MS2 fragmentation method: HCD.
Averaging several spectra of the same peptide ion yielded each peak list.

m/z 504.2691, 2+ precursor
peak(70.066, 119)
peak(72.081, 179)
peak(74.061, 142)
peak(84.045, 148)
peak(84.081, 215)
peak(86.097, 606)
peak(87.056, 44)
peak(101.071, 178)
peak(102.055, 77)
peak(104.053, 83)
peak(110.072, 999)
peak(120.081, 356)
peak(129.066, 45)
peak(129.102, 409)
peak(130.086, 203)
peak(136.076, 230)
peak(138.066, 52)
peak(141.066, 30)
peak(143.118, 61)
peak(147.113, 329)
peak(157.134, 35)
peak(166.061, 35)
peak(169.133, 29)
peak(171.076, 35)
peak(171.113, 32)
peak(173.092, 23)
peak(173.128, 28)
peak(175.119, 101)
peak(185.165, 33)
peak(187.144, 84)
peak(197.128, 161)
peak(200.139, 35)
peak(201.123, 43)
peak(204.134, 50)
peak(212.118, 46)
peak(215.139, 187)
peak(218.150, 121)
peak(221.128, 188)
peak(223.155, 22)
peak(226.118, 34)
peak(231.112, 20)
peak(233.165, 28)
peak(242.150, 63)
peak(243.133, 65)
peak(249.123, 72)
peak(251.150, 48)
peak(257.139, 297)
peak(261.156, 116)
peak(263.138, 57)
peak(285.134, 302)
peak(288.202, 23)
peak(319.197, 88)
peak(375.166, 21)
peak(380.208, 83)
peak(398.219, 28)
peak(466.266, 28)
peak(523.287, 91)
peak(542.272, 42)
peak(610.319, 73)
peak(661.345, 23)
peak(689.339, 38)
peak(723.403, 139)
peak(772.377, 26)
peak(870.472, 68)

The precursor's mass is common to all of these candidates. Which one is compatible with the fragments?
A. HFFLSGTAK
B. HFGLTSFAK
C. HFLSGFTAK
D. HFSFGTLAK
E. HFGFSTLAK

HFLSGFTAK (C). Matched b and y ions per candidate: 7 for A, 5 for B, 12 for C, 5 for D and 5 for E.

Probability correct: 99%
Peak assignments: immonium T at 74.061; immonium K-NH3 at 84.081; immonium L/I at 86.097; immonium H at 110.072; immonium F at 120.081; y_1-H2O at 129.102; y_1-NH3 at 130.086; y_1 at 147.113; int TA at 173.092; y_2-H2O at 200.139; y_2-NH3 at 201.123; y_2 at 218.150; int FT-CO at 221.128; int FT-H2O at 231.112; int FL-CO at 233.165; int FT at 249.123; a_2 at 257.139; int FL at 261.156; b_2 at 285.134; y_3 at 319.197; b_3-H2O at 380.208; b_3 at 398.219; y_4 at 466.266; y_5 at 523.287; b_5 at 542.272; y_6 at 610.319; a_6 at 661.345; b_6 at 689.339; y_7 at 723.403; b_7-H2O at 772.377; y_8 at 870.472